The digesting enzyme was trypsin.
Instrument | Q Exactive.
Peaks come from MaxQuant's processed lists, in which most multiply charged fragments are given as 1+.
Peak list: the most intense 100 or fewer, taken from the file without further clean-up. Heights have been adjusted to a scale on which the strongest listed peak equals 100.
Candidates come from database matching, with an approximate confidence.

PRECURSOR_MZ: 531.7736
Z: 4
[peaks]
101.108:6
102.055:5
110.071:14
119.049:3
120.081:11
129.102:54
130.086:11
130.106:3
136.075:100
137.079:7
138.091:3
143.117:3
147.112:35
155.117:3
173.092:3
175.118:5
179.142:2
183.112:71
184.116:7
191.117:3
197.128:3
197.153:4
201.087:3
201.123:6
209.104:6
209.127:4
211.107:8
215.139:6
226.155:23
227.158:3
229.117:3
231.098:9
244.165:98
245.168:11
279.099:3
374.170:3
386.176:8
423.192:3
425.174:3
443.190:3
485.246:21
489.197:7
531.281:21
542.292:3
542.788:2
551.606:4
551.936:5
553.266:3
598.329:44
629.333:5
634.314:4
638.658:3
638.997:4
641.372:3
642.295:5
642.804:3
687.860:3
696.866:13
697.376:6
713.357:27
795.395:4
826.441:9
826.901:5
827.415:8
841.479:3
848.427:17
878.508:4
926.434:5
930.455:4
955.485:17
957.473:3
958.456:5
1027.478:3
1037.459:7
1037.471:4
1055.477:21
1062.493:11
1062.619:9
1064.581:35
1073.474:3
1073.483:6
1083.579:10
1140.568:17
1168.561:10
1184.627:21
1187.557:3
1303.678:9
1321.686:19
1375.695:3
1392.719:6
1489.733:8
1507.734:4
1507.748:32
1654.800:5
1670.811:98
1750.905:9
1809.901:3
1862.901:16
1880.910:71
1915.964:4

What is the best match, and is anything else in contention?
(pyro)-QVYDAHTKEIDLVNRDPK, secure, 99%

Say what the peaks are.
Imm-K	101.11
Imm-E	102.06
Imm-H	110.07
y1-H2O	129.10
y1-NH3	130.09
y1-H2O iso1	130.11
Imm-Y	136.08
Imm-Y iso1	137.08
y1	147.11
a2	183.11
a2 iso1	184.12
internal ID-CO	201.12
internal AH	209.10
b2	211.11
y2-H2O	226.16
y2-H2O iso1	227.16
internal ID	229.12
y2	244.17
y2 iso1	245.17
internal YD	279.10
b3	374.17
internal NRD	386.18
internal DAHT	425.17
internal VNRD	485.25
b4	489.20
y5	629.33
y16 3+	638.66
y16 3+ iso1	639.00
b11 2+	642.30
y7	841.48
b8	926.43
a9	1027.48
b9-H2O	1037.47
b9	1055.48
a10	1140.57
b10	1168.56
y15	1750.91
b16-H2O	1862.90
b16	1880.91

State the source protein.
Caveolin-1 (CAV1, Q03135), residues 40 to 57.

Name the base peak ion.
The ion observed at m/z 136.075 is Imm-Y. It represents the immonium ion of tyrosine.